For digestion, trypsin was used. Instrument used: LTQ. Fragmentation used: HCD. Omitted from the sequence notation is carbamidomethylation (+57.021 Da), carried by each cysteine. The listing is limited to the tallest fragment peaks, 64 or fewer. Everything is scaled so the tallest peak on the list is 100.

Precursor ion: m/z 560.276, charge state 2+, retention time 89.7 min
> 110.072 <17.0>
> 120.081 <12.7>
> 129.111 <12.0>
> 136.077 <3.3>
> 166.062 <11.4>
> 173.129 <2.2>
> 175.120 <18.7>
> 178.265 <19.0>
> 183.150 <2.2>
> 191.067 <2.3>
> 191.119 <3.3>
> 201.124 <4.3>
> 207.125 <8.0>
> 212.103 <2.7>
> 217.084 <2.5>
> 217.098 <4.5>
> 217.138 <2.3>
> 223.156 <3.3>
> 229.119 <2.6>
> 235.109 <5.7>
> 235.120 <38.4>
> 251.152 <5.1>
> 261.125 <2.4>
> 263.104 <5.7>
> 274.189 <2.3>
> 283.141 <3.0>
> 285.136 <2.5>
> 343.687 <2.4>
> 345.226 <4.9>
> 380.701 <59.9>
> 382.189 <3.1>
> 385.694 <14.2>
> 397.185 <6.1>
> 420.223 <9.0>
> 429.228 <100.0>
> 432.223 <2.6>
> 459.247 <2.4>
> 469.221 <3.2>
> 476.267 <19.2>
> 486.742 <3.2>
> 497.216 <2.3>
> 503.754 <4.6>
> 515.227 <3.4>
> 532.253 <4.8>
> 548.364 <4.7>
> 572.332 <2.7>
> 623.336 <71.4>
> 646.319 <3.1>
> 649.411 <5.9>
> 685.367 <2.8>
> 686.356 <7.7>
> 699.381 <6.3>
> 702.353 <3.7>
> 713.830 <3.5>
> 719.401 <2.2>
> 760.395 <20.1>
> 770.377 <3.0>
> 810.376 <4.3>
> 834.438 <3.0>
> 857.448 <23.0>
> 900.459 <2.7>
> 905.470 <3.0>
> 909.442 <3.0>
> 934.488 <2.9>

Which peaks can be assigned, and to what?
110.072 (imm. H), 120.081 (imm. F), 175.120 (y1), 207.125 (int(PH-CO)), 235.109 (a2), 235.120 (int(PH)), 263.104 (b2), 274.189 (y2), 285.136 (int(HF)), 345.226 (y3), 380.701 (y6(2+)), 382.189 (int(PHF)), 429.228 (y7(2+)), 469.221 (a4), 476.267 (y4), 486.742 (y8(2+)), 497.216 (b4), 623.336 (y5), 760.395 (y6), 857.448 (y7)

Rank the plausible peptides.
FDPHFMAVR
How sure: 0.99
Probable second peptide in the scan: TDADFIFHR/2 at m/z 561.27, with 217.084 (b2), 459.247 (y3), 572.332 (y4), 719.401 (y5), 810.376 (b7), 905.470 (y7)